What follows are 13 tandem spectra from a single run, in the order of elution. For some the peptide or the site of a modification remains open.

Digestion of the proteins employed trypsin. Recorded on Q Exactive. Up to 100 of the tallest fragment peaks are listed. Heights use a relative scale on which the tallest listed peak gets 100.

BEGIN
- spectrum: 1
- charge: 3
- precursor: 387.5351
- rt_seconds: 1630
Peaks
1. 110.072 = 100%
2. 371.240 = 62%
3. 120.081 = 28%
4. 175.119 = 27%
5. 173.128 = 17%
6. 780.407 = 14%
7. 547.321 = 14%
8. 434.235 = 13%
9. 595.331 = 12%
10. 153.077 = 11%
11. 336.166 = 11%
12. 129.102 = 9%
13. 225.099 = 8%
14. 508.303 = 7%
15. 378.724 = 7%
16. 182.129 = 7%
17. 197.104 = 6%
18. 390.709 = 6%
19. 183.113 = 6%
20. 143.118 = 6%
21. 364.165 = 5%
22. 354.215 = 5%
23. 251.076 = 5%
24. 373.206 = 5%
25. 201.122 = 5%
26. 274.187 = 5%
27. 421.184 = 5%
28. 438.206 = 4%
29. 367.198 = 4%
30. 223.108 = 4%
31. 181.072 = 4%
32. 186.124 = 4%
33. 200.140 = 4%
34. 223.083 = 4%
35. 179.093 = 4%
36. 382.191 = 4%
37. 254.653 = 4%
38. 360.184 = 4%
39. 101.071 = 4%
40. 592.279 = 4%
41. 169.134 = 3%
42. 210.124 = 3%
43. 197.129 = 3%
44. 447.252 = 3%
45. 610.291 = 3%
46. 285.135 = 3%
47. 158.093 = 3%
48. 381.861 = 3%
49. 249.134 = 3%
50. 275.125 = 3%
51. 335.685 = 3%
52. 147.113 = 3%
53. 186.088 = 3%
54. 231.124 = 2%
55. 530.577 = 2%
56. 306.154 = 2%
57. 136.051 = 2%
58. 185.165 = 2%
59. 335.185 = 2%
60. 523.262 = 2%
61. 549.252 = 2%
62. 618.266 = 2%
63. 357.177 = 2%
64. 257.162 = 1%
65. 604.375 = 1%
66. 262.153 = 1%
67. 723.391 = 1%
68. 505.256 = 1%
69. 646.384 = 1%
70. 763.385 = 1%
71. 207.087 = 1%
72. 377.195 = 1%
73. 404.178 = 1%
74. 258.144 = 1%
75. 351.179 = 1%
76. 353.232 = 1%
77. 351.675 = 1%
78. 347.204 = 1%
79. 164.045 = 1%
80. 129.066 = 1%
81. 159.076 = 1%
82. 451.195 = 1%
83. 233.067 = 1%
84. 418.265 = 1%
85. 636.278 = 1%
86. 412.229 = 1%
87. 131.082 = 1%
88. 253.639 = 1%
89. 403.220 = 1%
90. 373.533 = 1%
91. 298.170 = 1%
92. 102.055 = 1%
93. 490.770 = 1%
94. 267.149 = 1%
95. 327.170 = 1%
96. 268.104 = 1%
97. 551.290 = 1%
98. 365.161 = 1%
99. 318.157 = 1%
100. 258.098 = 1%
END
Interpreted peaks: y1 175.119, y2 274.187, y3 371.240, y3^2+ 186.124, y4 508.303, y4^2+ 254.653, y5 595.331, y5^2+ 298.170, y6 723.391, y7 780.407, y7^2+ 390.709, y8^2+ 447.252, y9^2+ 490.770, b1 181.072, b2 268.104, b4 438.206, y1-NH3 158.093, y2-NH3 257.162, y3-H2O 353.232, y3-NH3 354.215, y7-NH3 763.385, b5-NH3^2+ 275.125, b6-NH3 636.278, a1 153.077, precursor-NH3^3+ 381.861, internal PV-CO 169.134, internal SL-CO 173.128, internal SL-H2O 183.113, internal GQ 186.088, internal SH-CO 197.104, internal PV 197.129, internal SL 201.122, internal SH-H2O 207.087, internal SH 225.099, internal SLG 258.144, immonium Q 101.071, immonium H 110.072
Suggested sequence: [Carbamyl]-HSLGQSHPVR (prob. 45%); or [Carbamyl]-HSIGQSHPVR (prob. 45%)
The I/L forms fit the peaks equally well.

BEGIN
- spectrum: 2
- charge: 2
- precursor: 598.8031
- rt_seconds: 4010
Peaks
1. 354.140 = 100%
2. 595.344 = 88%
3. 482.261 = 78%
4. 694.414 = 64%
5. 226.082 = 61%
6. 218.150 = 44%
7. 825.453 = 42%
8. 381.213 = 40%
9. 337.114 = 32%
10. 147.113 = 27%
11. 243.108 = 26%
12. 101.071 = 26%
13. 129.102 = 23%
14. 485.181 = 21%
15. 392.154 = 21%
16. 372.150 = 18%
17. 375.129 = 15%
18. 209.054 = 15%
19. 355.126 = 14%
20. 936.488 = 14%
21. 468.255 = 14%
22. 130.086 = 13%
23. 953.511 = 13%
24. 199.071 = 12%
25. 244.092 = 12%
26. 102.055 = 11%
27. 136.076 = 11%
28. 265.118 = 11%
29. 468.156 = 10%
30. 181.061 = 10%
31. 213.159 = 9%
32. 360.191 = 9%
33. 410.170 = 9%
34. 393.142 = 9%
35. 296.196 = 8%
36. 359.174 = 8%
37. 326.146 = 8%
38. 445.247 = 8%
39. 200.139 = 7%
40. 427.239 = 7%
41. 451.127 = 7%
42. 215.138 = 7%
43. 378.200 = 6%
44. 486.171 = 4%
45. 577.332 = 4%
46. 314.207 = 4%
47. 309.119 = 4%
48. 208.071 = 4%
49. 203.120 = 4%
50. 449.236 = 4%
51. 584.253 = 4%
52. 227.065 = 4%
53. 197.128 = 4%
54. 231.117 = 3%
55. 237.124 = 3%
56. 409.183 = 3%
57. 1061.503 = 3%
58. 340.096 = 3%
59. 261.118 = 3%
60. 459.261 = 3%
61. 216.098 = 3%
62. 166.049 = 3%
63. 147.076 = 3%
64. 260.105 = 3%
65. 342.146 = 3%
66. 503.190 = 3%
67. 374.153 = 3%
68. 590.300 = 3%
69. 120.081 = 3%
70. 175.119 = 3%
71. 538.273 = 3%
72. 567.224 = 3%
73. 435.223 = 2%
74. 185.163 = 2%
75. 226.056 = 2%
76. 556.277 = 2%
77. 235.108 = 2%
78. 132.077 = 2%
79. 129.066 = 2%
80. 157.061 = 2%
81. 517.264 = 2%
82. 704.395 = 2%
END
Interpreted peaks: none made
Suggested sequence: no peptide assigned

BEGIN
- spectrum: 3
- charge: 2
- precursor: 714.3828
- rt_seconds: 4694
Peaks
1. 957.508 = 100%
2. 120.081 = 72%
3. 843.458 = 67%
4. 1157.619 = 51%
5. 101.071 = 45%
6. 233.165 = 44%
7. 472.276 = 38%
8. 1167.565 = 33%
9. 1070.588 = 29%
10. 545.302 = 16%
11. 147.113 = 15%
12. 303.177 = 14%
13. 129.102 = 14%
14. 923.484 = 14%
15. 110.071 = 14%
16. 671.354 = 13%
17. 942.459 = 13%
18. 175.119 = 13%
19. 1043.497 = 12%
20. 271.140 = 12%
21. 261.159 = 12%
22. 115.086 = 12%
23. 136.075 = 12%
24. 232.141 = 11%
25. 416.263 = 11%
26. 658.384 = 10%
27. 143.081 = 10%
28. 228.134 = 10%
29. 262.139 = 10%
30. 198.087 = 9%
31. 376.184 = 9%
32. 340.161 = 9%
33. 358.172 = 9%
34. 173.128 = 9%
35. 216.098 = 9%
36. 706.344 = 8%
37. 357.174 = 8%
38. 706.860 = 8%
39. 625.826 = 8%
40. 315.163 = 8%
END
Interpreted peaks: none made
Suggested sequence: none found

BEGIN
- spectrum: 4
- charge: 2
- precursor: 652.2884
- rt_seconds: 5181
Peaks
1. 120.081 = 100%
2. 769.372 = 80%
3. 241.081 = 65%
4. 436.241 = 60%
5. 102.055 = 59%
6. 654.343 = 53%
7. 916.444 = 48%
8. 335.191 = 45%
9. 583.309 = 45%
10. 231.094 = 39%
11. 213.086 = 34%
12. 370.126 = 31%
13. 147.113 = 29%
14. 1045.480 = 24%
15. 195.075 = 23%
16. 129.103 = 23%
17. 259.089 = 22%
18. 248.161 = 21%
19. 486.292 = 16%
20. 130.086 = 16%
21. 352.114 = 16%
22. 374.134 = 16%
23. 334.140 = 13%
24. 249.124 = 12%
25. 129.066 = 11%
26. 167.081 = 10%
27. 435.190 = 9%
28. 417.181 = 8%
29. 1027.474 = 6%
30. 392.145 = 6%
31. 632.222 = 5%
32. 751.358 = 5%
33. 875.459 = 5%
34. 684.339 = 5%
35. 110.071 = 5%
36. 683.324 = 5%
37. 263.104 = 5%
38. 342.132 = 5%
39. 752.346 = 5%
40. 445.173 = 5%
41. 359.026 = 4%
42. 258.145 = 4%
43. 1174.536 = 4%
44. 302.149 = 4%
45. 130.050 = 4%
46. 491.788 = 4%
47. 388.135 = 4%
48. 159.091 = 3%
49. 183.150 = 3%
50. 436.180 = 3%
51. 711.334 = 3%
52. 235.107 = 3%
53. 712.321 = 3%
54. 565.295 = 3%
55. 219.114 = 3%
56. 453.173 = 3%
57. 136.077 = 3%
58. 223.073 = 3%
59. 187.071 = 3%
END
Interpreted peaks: none made
Suggested sequence: no confident match

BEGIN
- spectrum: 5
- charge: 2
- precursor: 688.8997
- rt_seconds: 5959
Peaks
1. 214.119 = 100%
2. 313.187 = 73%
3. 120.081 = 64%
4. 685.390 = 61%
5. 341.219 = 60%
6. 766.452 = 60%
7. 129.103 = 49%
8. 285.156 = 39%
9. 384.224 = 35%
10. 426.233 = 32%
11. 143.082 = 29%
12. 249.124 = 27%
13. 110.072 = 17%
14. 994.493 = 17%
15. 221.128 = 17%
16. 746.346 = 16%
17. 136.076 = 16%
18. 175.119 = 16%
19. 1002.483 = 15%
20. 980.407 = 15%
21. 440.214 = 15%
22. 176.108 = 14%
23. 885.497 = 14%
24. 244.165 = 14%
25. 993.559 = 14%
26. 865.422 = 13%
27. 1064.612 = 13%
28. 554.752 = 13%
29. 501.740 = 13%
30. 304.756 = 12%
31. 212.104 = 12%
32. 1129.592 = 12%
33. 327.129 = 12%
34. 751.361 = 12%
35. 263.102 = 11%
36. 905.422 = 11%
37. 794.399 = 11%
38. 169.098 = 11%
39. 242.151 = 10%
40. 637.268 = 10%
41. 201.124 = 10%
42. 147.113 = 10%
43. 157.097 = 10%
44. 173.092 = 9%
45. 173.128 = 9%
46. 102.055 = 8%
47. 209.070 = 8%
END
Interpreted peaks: y1 147.113, y2 244.165, y3 341.219, y7 766.452, y10 1064.612, b2 214.119, b3 313.187, b4 384.224, y1-H2O 129.103, internal VAN 285.156, internal PAEK 426.233, immonium E 102.055
Suggested sequence: [Carbamyl]-GLVANLPAEKPPK (prob. 85%); or something unlisted (prob. 15%)
Matched intensity: 46% | Protein: adenylate kinase (SHCRBa_033_L16_R_120, A0A059Q1V6)

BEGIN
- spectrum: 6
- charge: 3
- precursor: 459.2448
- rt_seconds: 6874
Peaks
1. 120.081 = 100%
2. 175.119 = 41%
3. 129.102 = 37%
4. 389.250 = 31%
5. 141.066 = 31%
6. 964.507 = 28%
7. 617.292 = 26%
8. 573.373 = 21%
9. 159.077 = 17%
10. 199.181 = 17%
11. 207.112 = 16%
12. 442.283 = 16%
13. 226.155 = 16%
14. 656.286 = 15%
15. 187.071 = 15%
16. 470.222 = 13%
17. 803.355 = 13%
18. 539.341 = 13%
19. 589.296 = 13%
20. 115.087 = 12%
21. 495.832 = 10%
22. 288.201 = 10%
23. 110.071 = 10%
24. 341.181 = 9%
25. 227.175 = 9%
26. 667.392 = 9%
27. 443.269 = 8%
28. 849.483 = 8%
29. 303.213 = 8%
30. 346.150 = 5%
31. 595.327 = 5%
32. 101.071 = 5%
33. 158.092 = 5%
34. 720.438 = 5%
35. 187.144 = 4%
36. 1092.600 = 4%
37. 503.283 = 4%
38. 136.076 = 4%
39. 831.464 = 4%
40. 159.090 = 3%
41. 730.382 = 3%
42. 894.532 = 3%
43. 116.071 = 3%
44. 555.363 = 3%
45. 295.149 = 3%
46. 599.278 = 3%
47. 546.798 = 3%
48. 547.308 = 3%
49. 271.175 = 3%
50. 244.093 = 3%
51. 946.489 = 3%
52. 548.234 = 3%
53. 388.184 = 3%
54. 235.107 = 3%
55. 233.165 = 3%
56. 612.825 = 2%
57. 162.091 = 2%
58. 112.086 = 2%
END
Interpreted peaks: none made
Suggested sequence: not identified

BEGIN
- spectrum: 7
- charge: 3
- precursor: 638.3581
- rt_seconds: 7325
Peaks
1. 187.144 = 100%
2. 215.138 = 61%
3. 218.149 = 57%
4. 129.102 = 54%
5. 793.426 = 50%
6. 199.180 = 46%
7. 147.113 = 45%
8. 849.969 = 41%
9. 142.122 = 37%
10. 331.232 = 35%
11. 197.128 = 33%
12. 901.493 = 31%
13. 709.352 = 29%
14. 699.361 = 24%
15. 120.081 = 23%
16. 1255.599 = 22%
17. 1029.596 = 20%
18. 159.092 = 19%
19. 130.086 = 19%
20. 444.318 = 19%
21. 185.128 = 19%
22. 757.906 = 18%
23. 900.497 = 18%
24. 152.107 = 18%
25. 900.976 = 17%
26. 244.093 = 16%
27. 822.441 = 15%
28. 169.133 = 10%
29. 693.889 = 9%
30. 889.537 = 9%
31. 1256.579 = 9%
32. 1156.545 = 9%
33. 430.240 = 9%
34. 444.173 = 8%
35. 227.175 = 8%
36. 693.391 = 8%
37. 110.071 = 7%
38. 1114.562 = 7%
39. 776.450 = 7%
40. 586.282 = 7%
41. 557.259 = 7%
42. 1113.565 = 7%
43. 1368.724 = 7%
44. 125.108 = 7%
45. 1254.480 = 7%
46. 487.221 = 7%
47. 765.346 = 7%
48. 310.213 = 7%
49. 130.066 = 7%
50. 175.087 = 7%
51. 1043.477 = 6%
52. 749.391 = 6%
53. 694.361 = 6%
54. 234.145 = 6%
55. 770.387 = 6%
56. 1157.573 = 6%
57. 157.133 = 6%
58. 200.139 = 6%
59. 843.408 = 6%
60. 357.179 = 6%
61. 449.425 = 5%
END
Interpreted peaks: none made
Suggested sequence: no peptide assigned

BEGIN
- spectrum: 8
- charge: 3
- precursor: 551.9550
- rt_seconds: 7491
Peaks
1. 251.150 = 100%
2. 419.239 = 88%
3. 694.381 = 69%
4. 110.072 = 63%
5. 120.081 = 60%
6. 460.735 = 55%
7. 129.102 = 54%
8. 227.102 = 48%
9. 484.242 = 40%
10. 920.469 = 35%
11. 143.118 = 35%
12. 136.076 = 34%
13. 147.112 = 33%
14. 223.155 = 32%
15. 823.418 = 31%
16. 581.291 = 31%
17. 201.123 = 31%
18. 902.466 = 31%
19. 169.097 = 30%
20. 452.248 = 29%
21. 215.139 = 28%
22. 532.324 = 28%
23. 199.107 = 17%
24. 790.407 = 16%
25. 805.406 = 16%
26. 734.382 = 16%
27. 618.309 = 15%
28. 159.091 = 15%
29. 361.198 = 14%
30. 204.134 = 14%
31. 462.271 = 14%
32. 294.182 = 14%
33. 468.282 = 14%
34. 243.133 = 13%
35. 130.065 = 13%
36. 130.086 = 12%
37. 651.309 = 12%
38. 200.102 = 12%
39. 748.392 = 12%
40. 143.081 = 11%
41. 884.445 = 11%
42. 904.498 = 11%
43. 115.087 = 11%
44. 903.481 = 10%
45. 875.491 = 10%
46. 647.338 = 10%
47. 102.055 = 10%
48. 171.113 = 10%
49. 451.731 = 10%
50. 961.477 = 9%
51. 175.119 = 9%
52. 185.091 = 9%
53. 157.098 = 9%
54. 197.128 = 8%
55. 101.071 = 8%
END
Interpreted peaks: y1 147.112, y2 294.182, y4 452.248, y5 581.291, y7 823.418, y8 920.469, y8^2+ 460.735, y11^2+ 618.309, b2 251.150, b4 419.239, b5 532.324, b7 734.382, y1-H2O 129.102, y1-NH3 130.086, y7-H2O 805.406, y8-H2O 902.466, y8-H2O^2+ 451.731, a2 223.155, internal PA 169.097, internal IS 201.123, internal E[Methyl]V-CO 215.139, internal E[Methyl]V 243.133, internal PAISD 484.242, immonium E 102.055, immonium H 110.072, immonium F 120.081
Suggested sequence: HLPAISDPE[Methyl]VESAFK (prob. 55%); or HLPAISDPEVE[Methyl]SAFK (prob. 15%); or something unlisted (prob. 30%)
The doubt is over which residue is modified.

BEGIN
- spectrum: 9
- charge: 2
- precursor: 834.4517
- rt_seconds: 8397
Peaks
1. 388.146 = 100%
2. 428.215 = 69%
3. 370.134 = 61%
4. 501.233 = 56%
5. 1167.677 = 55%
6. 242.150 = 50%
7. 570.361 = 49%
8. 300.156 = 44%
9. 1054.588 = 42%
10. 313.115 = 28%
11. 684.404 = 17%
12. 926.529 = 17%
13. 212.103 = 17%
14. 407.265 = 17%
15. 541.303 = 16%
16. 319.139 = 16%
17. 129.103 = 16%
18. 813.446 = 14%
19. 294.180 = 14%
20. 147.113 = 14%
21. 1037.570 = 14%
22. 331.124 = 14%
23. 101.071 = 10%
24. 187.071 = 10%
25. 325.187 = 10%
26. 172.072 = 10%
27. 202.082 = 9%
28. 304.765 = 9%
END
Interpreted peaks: y1 147.113, y5 570.361, y6 684.404, y7 813.446, y8 926.529, y9 1054.588, y10 1167.677, b2 202.082, b3 331.124, b4 388.146, b5 501.233, y1-H2O 129.103, y9-NH3 1037.570, b3-H2O 313.115, b4-H2O 370.134, internal EG 187.071, internal NP 212.103, internal IQ 242.150, internal EGL 300.156, internal PNL 325.187, immonium Q 101.071
Suggested sequence: [Carbamyl]-GTEGLIQIENPNLVK (prob. 85%); or something unlisted (prob. 15%)
Matched intensity: 81%

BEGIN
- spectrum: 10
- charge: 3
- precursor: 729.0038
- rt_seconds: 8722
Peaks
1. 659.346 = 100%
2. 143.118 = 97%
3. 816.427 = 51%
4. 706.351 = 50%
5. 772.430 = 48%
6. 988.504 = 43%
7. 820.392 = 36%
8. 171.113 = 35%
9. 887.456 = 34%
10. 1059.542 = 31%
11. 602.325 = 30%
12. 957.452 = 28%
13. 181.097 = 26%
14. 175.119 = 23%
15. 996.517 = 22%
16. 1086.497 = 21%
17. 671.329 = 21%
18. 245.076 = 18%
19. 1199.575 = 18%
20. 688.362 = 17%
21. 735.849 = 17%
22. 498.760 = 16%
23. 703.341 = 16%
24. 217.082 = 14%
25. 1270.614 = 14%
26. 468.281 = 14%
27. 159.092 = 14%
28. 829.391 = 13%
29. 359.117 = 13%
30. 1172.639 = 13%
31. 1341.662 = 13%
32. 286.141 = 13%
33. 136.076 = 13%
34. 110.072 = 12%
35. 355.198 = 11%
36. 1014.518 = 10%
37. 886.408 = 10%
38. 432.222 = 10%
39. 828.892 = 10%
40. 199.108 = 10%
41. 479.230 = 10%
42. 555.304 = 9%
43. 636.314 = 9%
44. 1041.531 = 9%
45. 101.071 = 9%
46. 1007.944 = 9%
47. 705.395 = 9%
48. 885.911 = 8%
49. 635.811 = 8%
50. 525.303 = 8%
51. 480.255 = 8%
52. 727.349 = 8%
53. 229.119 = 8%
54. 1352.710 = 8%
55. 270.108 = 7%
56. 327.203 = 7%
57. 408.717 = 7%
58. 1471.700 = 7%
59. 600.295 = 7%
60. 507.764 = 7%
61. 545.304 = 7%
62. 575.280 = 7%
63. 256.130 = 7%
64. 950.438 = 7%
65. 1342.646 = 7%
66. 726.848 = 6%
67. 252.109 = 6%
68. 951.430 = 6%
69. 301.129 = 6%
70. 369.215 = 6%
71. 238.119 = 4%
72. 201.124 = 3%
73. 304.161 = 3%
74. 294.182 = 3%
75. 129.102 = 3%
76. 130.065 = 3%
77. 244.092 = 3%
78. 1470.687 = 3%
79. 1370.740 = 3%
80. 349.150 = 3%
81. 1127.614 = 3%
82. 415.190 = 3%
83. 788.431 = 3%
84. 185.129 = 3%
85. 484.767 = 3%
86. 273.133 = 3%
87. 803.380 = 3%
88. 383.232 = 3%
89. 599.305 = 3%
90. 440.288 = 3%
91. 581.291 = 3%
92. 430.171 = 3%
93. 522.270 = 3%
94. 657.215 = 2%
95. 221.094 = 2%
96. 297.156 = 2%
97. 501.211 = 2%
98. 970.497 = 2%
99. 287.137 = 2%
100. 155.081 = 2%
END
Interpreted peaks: y1 175.119, y5^2+ 297.156, y6 706.351, y7 820.392, y8 957.452, y8^2+ 479.230, y9 1086.497, y10 1199.575, y10^2+ 600.295, y11 1270.614, y11^2+ 635.811, y12 1341.662, y12^2+ 671.329, y13 1470.687, y13^2+ 735.849, y14^2+ 828.892, y15^2+ 885.911, y16^2+ 950.438, y17^2+ 1007.944, b2 171.113, b3 286.141, y7-NH3 803.380, y13-H2O^2+ 726.848, y13-NH3^2+ 727.349, a2 143.118, internal DEN 359.117, internal ENW 430.171, internal NWEA 501.211, immonium H 110.072, immonium W 159.092, y11^2+ M+1 636.314, y14^2+ M+1 829.391, y15^2+ M+1 886.408
Suggested sequence: GIDENWEAALEHNP[Oxidation]EAFAR (prob. 25%); or something unlisted (prob. 75%)

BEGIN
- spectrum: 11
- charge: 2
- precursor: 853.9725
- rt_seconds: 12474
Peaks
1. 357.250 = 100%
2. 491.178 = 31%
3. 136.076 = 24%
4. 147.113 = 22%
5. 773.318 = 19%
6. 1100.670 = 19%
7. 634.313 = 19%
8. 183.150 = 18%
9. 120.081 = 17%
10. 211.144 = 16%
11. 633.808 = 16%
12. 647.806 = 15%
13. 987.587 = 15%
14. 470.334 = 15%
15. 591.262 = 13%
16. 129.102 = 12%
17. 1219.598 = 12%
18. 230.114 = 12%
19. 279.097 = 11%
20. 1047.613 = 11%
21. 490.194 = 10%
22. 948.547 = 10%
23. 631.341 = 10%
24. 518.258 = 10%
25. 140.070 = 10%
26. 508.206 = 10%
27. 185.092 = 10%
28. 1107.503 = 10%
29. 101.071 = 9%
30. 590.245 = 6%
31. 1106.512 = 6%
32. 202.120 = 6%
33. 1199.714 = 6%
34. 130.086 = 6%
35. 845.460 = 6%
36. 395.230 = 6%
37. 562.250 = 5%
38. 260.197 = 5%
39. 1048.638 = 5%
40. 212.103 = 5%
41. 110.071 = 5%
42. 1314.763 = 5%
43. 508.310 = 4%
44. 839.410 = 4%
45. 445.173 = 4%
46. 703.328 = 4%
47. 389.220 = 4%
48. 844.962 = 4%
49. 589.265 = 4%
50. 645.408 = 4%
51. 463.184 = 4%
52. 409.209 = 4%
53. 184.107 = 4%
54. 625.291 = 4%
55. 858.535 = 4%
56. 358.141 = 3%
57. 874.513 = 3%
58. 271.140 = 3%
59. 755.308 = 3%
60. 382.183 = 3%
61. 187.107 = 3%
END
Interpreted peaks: none made
Suggested sequence: unknown

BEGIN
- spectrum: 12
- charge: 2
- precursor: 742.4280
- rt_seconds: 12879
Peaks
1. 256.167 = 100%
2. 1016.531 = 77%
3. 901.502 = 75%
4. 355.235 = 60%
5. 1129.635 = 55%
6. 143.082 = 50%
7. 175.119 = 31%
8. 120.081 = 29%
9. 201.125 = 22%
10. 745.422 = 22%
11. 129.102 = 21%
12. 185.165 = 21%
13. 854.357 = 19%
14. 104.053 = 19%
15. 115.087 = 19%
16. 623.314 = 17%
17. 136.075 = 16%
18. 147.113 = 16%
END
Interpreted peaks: y1 175.119, y6 745.422, y8 901.502, y9 1016.531, y10 1129.635, b1 143.082, b2 256.167, b3 355.235, a1 115.087, internal VT 201.125
Suggested sequence: [Carbamyl]-VLVLDGVIQVTER (prob. 85%); or something unlisted (prob. 15%)
Matched intensity: 76%

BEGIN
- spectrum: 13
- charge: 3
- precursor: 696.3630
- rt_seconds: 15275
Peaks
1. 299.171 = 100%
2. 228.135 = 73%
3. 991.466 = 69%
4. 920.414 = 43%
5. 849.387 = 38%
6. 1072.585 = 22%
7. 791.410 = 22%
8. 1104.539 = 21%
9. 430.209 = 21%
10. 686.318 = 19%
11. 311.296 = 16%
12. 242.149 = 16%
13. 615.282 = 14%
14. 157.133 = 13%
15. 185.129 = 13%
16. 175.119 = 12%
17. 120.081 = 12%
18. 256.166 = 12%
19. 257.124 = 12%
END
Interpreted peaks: y1 175.119, y5 615.282, y6 686.318, y7 849.387, y8 920.414, y9 991.466, y10 1104.539, b2 228.135, b3 299.171, b4 430.209, internal LA-CO 157.133, internal LA 185.129, internal QL 242.149, internal LAA 256.166, internal GAQ 257.124
Suggested sequence: [Carbamyl]-ALAMLALGAQLAAYASSHER (prob. 90%)
Matched intensity: 87%